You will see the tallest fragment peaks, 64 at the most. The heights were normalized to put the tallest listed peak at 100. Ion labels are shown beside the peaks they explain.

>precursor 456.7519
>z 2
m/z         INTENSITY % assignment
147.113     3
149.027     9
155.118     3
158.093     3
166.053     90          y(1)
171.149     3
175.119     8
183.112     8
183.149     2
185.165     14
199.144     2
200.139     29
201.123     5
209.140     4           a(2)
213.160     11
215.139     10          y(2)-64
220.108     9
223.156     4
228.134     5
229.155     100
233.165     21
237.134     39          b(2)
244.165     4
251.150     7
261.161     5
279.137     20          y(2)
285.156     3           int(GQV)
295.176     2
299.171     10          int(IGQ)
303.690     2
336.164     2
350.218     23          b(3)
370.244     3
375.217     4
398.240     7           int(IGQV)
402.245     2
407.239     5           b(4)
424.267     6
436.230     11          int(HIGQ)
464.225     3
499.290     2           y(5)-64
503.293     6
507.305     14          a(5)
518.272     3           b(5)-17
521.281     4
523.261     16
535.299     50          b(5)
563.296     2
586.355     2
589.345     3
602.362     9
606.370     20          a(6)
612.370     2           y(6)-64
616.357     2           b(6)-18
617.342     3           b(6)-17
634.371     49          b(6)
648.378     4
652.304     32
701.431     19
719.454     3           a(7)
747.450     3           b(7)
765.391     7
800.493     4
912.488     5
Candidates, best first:
#1 VHIGQVIM[Oxidation] (almost certain, 99%)
PTMs: oxidation on M8; Elemental formula: C40H69N11O11S; Precursor mass error: -0.7 ppm; Backbone bonds with an ion: 6 of 7; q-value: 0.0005; Measured neutral mass: 911.489 Da; Termini: one end was not made by the enzyme

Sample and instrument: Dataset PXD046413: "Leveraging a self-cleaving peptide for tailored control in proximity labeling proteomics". Species of origin: Homo sapiens. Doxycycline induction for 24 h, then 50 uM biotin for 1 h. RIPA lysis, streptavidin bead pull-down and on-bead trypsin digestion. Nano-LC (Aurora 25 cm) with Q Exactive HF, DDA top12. Sample conditions: material: cells; extract: streptavidin pull-down of biotinylated proteins. The proteins underwent trypsin digestion. Recorded on Q Exactive HF. Fragment peaks have been charge-reduced to 1+ wherever their charge could be determined.